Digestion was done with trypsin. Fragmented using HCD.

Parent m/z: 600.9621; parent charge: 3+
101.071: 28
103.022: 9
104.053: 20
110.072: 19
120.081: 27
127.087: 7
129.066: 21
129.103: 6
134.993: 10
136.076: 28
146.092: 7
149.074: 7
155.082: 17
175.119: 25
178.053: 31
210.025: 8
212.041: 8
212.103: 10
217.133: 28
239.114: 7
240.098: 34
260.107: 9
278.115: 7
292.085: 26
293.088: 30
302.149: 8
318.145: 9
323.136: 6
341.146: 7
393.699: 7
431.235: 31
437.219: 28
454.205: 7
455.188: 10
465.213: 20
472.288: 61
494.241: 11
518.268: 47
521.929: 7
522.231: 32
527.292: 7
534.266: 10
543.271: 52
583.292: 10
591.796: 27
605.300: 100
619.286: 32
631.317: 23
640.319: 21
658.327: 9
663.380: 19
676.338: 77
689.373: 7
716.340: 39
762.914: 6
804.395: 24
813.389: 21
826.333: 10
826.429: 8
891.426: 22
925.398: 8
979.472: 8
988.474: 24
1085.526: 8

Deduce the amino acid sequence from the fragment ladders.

Precursor neutral mass is 1799.864 Da (m/z 600.9621, charge state 3+).

y fragments, read from the C-terminus, starting with one water and one proton (19.018):
y1 175.119: +156.101 = R
y? 431.235: +256.116 = a gap consistent with Q + Q
y? 518.268: +87.033 = S
y? 605.300: +87.032 = S
y? 676.338: +71.038 = A
y? 804.395: +128.057 = Q
y? 891.426: +87.031 = S
y? 988.474: +97.048 = P
y? 1085.526: +97.052 = P
Last y ion to MH+: 715.35 = an unresolved gap

b series read N-terminus first; origin at a proton (1.007):
b? 318.145: +317.138 = possibly M + W (order not shown)
b? 465.213: +147.068 = F
b? 522.231: +57.018 = G
b? 619.286: +97.055 = P
b? 716.340: +97.054 = P
b? 813.389: +97.049 = P

From these steps alone: [gap 317.138]FGPPPPSQASS[gap 256.116]R.

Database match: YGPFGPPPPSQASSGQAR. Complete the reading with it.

YGP accounts for the 317.138 gap (calc. 317.138).
GQA accounts for the 256.116 gap (calc. 256.117).
Peptide mass: 1799.859 Da (calculated).

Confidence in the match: 99%
Ion assignments: 101.071 imm(Q), 120.081 imm(F), 127.087 internal-GP-CO, 136.076 imm(Y), 155.082 internal-GP, 175.119 y1, 302.149 internal-GPF, 318.145 b3, 393.699 y8-H2O^2, 431.235 y4, 437.219 a4, 465.213 b4, 494.241 a5, 518.268 y5, 522.231 b5, 534.266 y11-H2O^2, 543.271 y11^2, 591.796 y12^2, 605.300 y6, 619.286 b6, 631.317 y13-H2O^2, 640.319 y13^2, 658.327 y7-H2O, 676.338 y7, 716.340 b7, 804.395 y8, 813.389 b8, 891.426 y9, 979.472 b10-H2O, 988.474 y10, 1085.526 y11